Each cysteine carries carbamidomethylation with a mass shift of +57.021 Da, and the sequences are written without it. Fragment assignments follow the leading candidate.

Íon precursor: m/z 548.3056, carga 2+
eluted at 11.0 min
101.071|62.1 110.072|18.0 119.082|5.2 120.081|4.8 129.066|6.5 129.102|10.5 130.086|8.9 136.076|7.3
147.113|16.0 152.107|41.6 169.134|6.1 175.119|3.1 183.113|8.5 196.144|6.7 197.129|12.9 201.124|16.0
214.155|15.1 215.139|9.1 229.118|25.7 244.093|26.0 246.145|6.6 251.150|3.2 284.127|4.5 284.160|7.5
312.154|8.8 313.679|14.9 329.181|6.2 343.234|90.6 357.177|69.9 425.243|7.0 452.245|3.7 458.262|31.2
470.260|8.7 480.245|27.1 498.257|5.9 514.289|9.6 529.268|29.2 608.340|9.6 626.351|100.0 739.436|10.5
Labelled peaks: y1 +K 147.113, y2 +K[Crotonyl] 343.234, y3 +D 458.262, y5 +PA 626.351, y5 2+ 313.679, y6 +L 739.436, b2 +LD 229.118, b3 +Q 357.177, b4 +L 470.260, y1-H2O 129.102, y1-NH3 130.086, y5-H2O 608.340, y7-H2O 2+ 425.243, a2 201.124, a3 329.181, internal DQ 244.093, internal DK[Crotonyl]-CO 284.160, internal DK[Crotonyl] 312.154, internal PADK[Crotonyl] 480.245, Q immonium 101.071
Likeliest peptide: LDQLPADK[Crotonyl]K
Chance of being right: 0.99
Calculated monoisotopic mass: 1094.5972 Da
Error: -0.5 ppm
Residues the ladder does not order: L1-D2, P5-A6

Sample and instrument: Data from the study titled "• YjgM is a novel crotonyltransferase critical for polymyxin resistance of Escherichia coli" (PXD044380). The specimen is from Escherichia coli. Conditions of this sample: material: whole-cell protein; genotype: wild type; extract: crotonyl-lysine peptide enrichment. The peptides result from digestion with trypsin. Recorded with HCD fragmentation (instrument: Q Exactive).